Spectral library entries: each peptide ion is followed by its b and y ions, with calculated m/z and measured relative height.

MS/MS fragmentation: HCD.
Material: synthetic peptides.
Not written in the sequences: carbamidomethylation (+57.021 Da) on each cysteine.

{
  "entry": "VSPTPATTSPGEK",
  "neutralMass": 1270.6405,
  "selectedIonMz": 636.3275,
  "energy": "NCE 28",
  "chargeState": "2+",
  "masses": [147.113, 187.108, 385.208, 430.230, 444.227, 494.751, 517.262, 543.277, 586.793, 618.309, 719.357, 790.394, 887.447, 988.495, 1085.547, 1172.579],
  "heights": [2, 11, 10, 5, 60, 7, 3, 100, 18, 7, 5, 4, 70, 5, 13, 1],
  "ann": ["y1", "b2", "b4", "y4", "y9++", "y10++", "y5", "y11++", "y12++", "y6", "y7", "y8", "y9", "y10", "y11", "y12"]
}

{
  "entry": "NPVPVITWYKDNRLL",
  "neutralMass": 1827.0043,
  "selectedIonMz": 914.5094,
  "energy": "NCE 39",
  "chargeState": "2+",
  "masses": [212.103, 311.171, 401.287, 408.224, 515.330, 554.301, 604.825, 630.357, 710.901, 758.452, 759.427, 921.515, 1107.595, 1208.642, 1321.726, 1420.795, 1517.848, 1616.916],
  "heights": [43, 50, 4, 2, 83, 2, 2, 10, 3, 12, 5, 23, 21, 30, 15, 8, 100, 4],
  "ann": ["b2", "b3", "y3", "b4", "y4", "y8++", "y9++", "y5", "y11++", "y6", "y12++", "y7", "y8", "y9", "y10", "y11", "y12", "y13"]
}

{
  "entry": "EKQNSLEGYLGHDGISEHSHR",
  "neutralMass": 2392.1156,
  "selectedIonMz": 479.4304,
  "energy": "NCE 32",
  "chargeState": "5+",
  "masses": [175.119, 258.145, 268.638, 294.143, 312.178, 333.159, 376.675, 386.203, 392.183, 399.210, 411.190, 448.885, 461.728, 503.239, 510.239, 519.242, 522.247, 536.269, 565.261, 587.278, 587.771, 616.282, 665.311, 672.824, 700.362, 752.343, 782.866, 821.397, 847.388, 865.427, 922.449, 1037.476],
  "heights": [37, 6, 20, 3, 18, 8, 20, 3, 16, 43, 33, 39, 19, 22, 4, 26, 38, 34, 15, 10, 42, 100, 19, 47, 4, 29, 17, 5, 5, 4, 22, 19],
  "ann": ["y1", "b2", "y4++", "b5++", "y2", "y5++", "y6++", "b3", "y10+++", "y3", "y11+++", "y12+++", "y8++", "y13+++", "b14+++", "y9++", "y14+++", "y4", "y15+++", "b5", "y10++", "y11++", "y5", "y12++", "b6", "y6", "y14++", "b15++", "y15++", "y7", "y8", "y9"]
}

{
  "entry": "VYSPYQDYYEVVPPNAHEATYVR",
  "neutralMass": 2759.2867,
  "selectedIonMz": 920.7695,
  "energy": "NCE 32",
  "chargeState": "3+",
  "masses": [175.119, 263.139, 274.187, 350.171, 437.251, 438.222, 447.224, 473.741, 530.762, 538.298, 579.289, 609.336, 627.815, 677.349, 726.883, 738.378, 791.405, 853.373, 872.936, 875.437, 946.474, 954.468, 1016.436, 1060.517, 1076.011, 1157.570, 1179.499, 1254.623, 1308.542, 1353.691, 1407.610, 1452.759, 1581.802, 1744.865],
  "heights": [4, 14, 1, 5, 1, 3, 1, 1, 3, 2, 17, 6, 100, 3, 1, 5, 1, 1, 1, 5, 3, 1, 1, 3, 1, 11, 1, 46, 1, 5, 1, 2, 2, 1],
  "ann": ["y1", "b2", "y2", "b3", "y3", "y7++", "b4", "y8++", "y9++", "y4", "y10++", "y5", "y11++", "y12++", "y13++", "y6", "y14++", "b7", "y15++", "y7", "y8", "y16++", "b8", "y9", "y18++", "y10", "b9", "y11", "b10", "y12", "b11", "y13", "y14", "y15"]
}

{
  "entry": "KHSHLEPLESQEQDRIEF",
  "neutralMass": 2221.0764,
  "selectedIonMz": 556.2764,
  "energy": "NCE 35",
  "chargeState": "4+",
  "masses": [166.086, 177.100, 245.630, 266.161, 277.149, 295.129, 302.172, 353.193, 357.858, 366.693, 386.868, 404.203, 408.213, 415.219, 471.761, 490.252, 515.255, 536.283, 564.314, 579.799, 603.336, 605.631, 643.326, 643.828, 679.341, 697.333, 708.349, 732.379, 772.379, 807.400, 829.432, 907.943, 936.442, 942.516, 964.485, 1047.498, 1071.558, 1151.533],
  "heights": [100, 6, 1, 5, 1, 2, 5, 2, 1, 22, 1, 1, 2, 36, 41, 5, 2, 44, 10, 13, 6, 2, 2, 4, 19, 1, 4, 26, 2, 21, 2, 3, 11, 4, 2, 1, 2, 1],
  "ann": ["y1", "b3++", "b4++", "b2", "b7+++", "y2", "b5++", "b3", "b9+++", "b6++", "b10+++", "y6++", "y3", "b7++", "b8++", "b4", "b13+++", "b9++", "y4", "b10++", "b5", "b15+++", "b16+++", "b11++", "y5", "y11++", "b12++", "b6", "b13++", "y6", "b7", "b15++", "y7", "b8", "b16++", "y17++", "b9", "y9"]
}

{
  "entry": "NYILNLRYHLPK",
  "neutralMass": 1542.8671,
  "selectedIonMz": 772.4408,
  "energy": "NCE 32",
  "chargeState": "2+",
  "masses": [147.113, 244.166, 278.114, 357.250, 391.198, 494.309, 504.282, 594.320, 618.325, 633.888, 650.862, 715.419, 813.473, 887.510, 926.557, 1040.600, 1050.573, 1153.684, 1187.632, 1266.768, 1300.716],
  "heights": [14, 100, 25, 9, 18, 1, 1, 17, 2, 4, 9, 2, 4, 7, 6, 14, 12, 22, 26, 12, 51],
  "ann": ["y1", "y2", "b2", "y3", "b3", "y4", "b4", "b9++", "b5", "y10++", "b10++", "y11++", "y6", "b7", "y7", "y8", "b8", "y9", "b9", "y10", "b10"]
}

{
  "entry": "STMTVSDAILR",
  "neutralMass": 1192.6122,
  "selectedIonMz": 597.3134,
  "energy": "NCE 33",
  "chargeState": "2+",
  "masses": [175.119, 189.087, 288.203, 401.287, 421.175, 472.324, 587.351, 674.383, 773.452, 874.499, 1005.540],
  "heights": [19, 19, 8, 4, 6, 29, 16, 100, 62, 86, 40],
  "ann": ["y1", "b2", "y2", "y3", "b4", "y4", "y5", "y6", "y7", "y8", "y9"]
}

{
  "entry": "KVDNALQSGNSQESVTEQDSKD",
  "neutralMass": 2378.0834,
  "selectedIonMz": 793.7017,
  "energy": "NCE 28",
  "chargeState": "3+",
  "masses": [228.171, 262.140, 343.198, 349.172, 411.677, 464.199, 514.262, 528.278, 557.778, 592.257, 641.362, 721.300, 769.420, 805.842, 822.348, 856.452, 913.474, 921.416, 1008.448, 1027.517, 1114.549, 1137.491],
  "heights": [8, 15, 7, 17, 7, 27, 7, 13, 32, 24, 35, 31, 39, 7, 100, 8, 10, 28, 56, 15, 8, 43],
  "ann": ["b2", "y2", "b3", "y3", "y7++", "y4", "b10++", "b5", "b11++", "y5", "b6", "y6", "b7", "y15++", "y7", "b8", "b9", "y8", "y9", "b10", "b11", "y10"]
}

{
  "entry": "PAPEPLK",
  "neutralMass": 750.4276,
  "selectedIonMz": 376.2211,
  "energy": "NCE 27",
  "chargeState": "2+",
  "masses": [147.113, 169.097, 260.197, 292.176, 357.250, 395.193, 486.292, 492.245, 583.345, 605.329, 654.382],
  "heights": [18, 51, 3, 24, 62, 8, 5, 2, 100, 3, 27],
  "ann": ["y1", "b2", "y2", "y5++", "y3", "b4", "y4", "b5", "y5", "b6", "y6"]
}

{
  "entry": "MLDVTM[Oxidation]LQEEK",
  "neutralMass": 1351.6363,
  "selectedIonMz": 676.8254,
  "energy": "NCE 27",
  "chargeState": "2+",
  "masses": [147.113, 245.132, 276.155, 360.159, 405.198, 447.715, 459.227, 497.250, 533.257, 611.305, 646.341, 707.310, 793.376, 820.394, 894.424, 948.453, 993.492, 1108.519, 1221.603],
  "heights": [5, 41, 6, 54, 11, 3, 7, 2, 10, 8, 12, 2, 18, 2, 69, 2, 24, 100, 13],
  "ann": ["y1", "b2", "y2", "b3", "y3", "y7++", "b4", "y8++", "y4", "y10++", "y5", "b6", "y6", "b7", "y7", "b8", "y8", "y9", "y10"]
}